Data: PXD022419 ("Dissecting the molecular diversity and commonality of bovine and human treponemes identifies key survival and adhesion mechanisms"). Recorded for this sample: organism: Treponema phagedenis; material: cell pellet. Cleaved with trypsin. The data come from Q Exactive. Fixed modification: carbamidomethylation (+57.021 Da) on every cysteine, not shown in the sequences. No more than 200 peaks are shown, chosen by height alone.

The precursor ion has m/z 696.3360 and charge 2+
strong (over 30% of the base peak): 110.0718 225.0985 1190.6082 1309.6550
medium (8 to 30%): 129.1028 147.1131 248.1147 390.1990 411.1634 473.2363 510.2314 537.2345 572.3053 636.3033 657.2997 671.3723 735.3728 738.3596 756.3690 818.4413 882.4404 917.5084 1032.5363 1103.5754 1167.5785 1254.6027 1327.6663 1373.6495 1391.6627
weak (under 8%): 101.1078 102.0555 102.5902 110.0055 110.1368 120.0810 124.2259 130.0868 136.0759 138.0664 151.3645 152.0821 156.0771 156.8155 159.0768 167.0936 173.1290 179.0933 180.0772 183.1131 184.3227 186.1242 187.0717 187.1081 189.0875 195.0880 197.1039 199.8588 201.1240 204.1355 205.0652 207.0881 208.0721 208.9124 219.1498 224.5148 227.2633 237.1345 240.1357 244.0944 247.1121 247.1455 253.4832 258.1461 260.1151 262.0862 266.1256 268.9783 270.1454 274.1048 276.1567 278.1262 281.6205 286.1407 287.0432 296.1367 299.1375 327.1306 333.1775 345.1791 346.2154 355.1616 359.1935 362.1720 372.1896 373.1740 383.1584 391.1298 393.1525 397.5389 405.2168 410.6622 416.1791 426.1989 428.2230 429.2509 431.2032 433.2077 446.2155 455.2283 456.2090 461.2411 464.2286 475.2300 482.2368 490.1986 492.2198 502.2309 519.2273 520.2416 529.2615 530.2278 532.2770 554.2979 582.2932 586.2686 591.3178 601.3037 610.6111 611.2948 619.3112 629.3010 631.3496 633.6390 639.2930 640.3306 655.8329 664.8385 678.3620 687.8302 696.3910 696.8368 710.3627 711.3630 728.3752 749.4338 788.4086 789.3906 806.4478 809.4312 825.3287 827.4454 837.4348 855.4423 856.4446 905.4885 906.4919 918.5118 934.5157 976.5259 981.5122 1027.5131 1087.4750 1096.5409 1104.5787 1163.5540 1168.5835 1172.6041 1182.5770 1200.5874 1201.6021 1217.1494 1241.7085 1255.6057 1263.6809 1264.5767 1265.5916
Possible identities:
1. HSADVFVVM[Oxidation]GGEK [99%]
Mods: oxidation on M9
Molecular formula: C60H94N16O20S
Calculated mass: 1390.6551 Da
Precursor mass error: +1.7 ppm
Matched intensity: 74%
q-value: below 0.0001
Ion assignments:
imm(H) 110.0718
b2 225.0985
y12-CH4SO 1190.6082
y5-CH4SO 473.2363
y11-CH4SO 1103.5754
y8-CH4SO 818.4413
y4 390.1990
y6-CH4SO 572.3053
b6 657.2997
b7 756.3690
b4 411.1634
y5 537.2345
precursor 1391.6627
y10-CH4SO 1032.5363
y9-CH4SO 917.5084
y1-H2O 129.1028
y8 882.4404
y12 1254.6027
b5 510.2314
y11 1167.5785
y6 636.3033
y7-CH4SO 671.3723
b7-H2O 738.3596
y7 735.3728
y1 147.1131
y9 981.5122
a5 482.2368
b8 855.4423
a2 197.1039
y1-NH3 130.0868
a6 629.3010
a7 728.3752
y10 1096.5409
b4-H2O 393.1525
a8 827.4454
b8-H2O 837.4348
b5-H2O 492.2198
b6-H2O 639.2930
y3 333.1775
b2-H2O 207.0881
y8-NH3(2+) 433.2077
y11-CH4SO M+1 1104.5787
y2-H2O 258.1461
int. SAD 274.1048
b3 296.1367
int. VF 247.1455
y12 M+1 1255.6057
int. M[Oxidation]G 205.0652
y4-NH3 373.1740
int. VFV 346.2154
y2 276.1567
b3-H2O 278.1262
int. M[Oxidation]GGE 391.1298
int. DVF 362.1720
imm(F) 120.0810
int. ADV 286.1407
int. DVFV 461.2411
int. VM[Oxidation] 247.1121
y5-H2O 519.2273
y4-H2O 372.1896
int. VF-CO 219.1498
imm(E) 102.0555
b8(2+) 428.2230
imm(K) 101.1078
int. M[Oxidation]GG 262.0862
int. AD 187.0717
b8 M+1 856.4446
int. SA 159.0768
int. GGE 244.0944
y11 M+1 1168.5835
Probably mixed in: KSTVAVQGFGNVGK (2+), giving y2 204.1355, y7 678.3620, y9 905.4885, b9 918.5118, y10 976.5259